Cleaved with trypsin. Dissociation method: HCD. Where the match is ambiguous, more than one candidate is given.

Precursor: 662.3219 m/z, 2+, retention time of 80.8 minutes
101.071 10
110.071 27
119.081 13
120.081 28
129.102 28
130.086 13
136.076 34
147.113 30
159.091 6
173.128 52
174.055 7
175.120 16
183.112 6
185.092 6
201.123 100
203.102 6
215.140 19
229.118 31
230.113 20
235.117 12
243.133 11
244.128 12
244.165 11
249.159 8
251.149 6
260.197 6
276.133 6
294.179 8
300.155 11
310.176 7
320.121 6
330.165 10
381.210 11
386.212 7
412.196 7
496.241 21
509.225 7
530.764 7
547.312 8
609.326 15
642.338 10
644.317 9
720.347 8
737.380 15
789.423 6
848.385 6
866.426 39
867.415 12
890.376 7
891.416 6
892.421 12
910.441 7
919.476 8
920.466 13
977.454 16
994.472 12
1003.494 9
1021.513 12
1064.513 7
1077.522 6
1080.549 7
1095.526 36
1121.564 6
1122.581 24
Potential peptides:
1. DITQEQIDSFK | confident, 99%
Calculated monoisotopic mass: 1322.6354 Da; Mass error: -4.7 ppm; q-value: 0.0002; Precursor neutral mass: 1322.629 Da; Stretches of unproven order: D1-I2
Marked peaks: 147.113: y1, 294.179: y2, 381.210: y3, 496.241: y4, 609.326: y5, 737.380: y6, 866.426: y7, 994.472: y8, 1095.526: y9, 229.118: b2, 330.165: b3, 129.102: y1-18, 130.086: y1-17, 720.347: y6-17, 977.454: y8-17, 1077.522: y9-18, 201.123: a2, 215.140: int. IT, 230.113: int. TQ, 101.071: immonium Q, 120.081: immonium F